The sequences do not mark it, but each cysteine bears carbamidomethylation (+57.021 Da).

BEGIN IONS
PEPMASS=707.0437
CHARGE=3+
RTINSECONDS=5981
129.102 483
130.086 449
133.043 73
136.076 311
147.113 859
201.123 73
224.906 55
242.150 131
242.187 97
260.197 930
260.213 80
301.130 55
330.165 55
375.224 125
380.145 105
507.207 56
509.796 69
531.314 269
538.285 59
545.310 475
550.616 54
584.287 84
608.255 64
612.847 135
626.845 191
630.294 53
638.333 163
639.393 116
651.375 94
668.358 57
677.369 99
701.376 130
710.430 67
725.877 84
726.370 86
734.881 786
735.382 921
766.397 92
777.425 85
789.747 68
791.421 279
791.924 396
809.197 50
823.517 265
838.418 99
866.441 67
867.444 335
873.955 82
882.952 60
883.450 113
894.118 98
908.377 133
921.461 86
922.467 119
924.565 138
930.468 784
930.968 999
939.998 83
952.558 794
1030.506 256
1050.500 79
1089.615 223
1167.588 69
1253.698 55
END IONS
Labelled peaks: {"y(1) +K": 147.113, "y(2) +I": 260.197, "y(3) +D": 375.224, "y(4) +Y": 538.285, "y(5) +L": 651.375, "y(6) +D": 766.397, "y(7) +T": 867.444, "y(8) +Y": 1030.506, "y(9)^2 +H": 584.287, "y(14)^2": 882.952, "b(3) +AGL": 242.150, "b(6) +LQR": 639.393, "b(7) +A": 710.430, "b(8) +L": 823.517, "b(9) +E": 952.558, "b(10) +H": 1089.615, "b(10)^2": 545.310, "b(11)^2 +Y": 626.845, "b(12)^2 +T": 677.369, "b(13)^2 +D": 734.881, "b(14)^2 +L": 791.421, "b(16)^2 +YD": 930.468, "y(1)-H2O": 129.102, "y(1)-NH3": 130.086, "y(2)-H2O": 242.187, "b(12)-H2O^2": 668.358, "b(13)-H2O^2": 725.877, "b(13)-NH3^2": 726.370, "b(16)-H2O^2": 921.461, "a(9)": 924.565, "parent-NH3^3": 701.376, "internal-HY": 301.130, "internal-TDL": 330.165, "internal-YTD": 380.145, "internal-DLYD": 507.207, "imm Y": 136.076, "b(13)^2 iso1": 735.382, "b(14)^2 iso1": 791.924, "y(14)^2 iso1": 883.450, "b(16)^2 iso1": 930.968}
Peptide candidates:
* AGLLQRALEHYTDLYDIK (99%)
Molecular formula: C96H151N25O29; Matched intensity: 84%; Backbone bonds with an ion: 14 of 17; Source protein: Clathrin heavy chain (LOC113493842, A0A7E5VH70); Taxon: Trichoplusia ni; Neutral mass: 2118.109 Da; Order not shown by the fragments: A1-L3, Q5-R6

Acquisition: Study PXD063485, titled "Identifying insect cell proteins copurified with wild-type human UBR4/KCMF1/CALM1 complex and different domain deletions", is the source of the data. The sample is from Trichoplusia ni. Digest: trypsin. Acquired on Orbitrap Exploris 480 with HCD.